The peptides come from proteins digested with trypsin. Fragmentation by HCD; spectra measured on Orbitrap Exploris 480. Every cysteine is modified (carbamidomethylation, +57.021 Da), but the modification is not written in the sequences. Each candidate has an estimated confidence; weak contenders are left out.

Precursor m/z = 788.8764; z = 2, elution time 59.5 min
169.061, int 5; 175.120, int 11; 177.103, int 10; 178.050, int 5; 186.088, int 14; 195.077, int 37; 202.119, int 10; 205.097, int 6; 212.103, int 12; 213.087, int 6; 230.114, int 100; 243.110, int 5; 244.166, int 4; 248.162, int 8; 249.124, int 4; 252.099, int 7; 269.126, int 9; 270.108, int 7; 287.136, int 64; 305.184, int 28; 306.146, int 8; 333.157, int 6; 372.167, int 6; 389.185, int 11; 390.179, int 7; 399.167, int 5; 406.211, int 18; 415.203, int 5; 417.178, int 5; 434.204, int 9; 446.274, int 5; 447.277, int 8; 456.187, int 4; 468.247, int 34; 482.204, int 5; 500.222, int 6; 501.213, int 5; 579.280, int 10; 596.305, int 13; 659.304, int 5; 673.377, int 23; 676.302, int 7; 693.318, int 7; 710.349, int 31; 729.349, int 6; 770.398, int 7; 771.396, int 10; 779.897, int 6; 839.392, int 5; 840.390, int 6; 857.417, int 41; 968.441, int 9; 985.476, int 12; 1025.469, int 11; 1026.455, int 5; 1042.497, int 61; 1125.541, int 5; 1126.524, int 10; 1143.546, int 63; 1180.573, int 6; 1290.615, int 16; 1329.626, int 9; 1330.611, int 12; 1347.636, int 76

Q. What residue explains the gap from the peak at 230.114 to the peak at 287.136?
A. Gap: 57.022 | Match: glycine (G) | Residue mass: 57.021

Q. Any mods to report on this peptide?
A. None to report.

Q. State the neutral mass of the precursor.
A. First m/z − 1.00728, then × 2: 1575.738 Da.

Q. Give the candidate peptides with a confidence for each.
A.
  TQGFTGQFNQYGTK	99%

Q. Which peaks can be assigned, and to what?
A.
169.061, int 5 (unknown); 175.120, int 11 (unknown); 177.103, int 10 (int. GF-CO); 178.050, int 5 (unknown); 186.088, int 14 (int. QG); 195.077, int 37 (unknown); 202.119, int 10 (a2); 205.097, int 6 (int. GF); 212.103, int 12 (b2-H2O); 213.087, int 6 (b2-NH3); 230.114, int 100 (b2); 243.110, int 5 (int. NQ); 244.166, int 4 (unknown); 248.162, int 8 (y2); 249.124, int 4 (int. FT); 252.099, int 7 (unknown); 269.126, int 9 (b3-H2O); 270.108, int 7 (b3-NH3); 287.136, int 64 (b3); 305.184, int 28 (y3); 306.146, int 8 (int. GFT); 333.157, int 6 (int. QGF); 372.167, int 6 (unknown); 389.185, int 11 (unknown); 390.179, int 7 (int. QFN); 399.167, int 5 (unknown); 406.211, int 18 (a4); 415.203, int 5 (unknown); 417.178, int 5 (b4-NH3); 434.204, int 9 (b4); 446.274, int 5 (unknown); 447.277, int 8 (unknown); 456.187, int 4 (unknown); 468.247, int 34 (y4); 482.204, int 5 (unknown); 500.222, int 6 (unknown); 501.213, int 5 (unknown); 579.280, int 10 (y5-NH3); 596.305, int 13 (y5); 659.304, int 5 (unknown); 673.377, int 23 (unknown); 676.302, int 7 (unknown); 693.318, int 7 (y6-NH3); 710.349, int 31 (y6); 729.349, int 6 (y13-H2O++); 770.398, int 7 (unknown); 771.396, int 10 (unknown); 779.897, int 6 (unknown); 839.392, int 5 (unknown); 840.390, int 6 (y7-NH3); 857.417, int 41 (y7); 968.441, int 9 (y8-NH3); 985.476, int 12 (y8); 1025.469, int 11 (y9-NH3); 1026.455, int 5 (unknown); 1042.497, int 61 (y9); 1125.541, int 5 (y10-H2O); 1126.524, int 10 (y10-NH3); 1143.546, int 63 (y10); 1180.573, int 6 (unknown); 1290.615, int 16 (y11); 1329.626, int 9 (y12-H2O); 1330.611, int 12 (y12-NH3); 1347.636, int 76 (y12)

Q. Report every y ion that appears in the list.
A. y2, y3, y4, y5, y6, y7, y8, y9, y10, y11 and y12.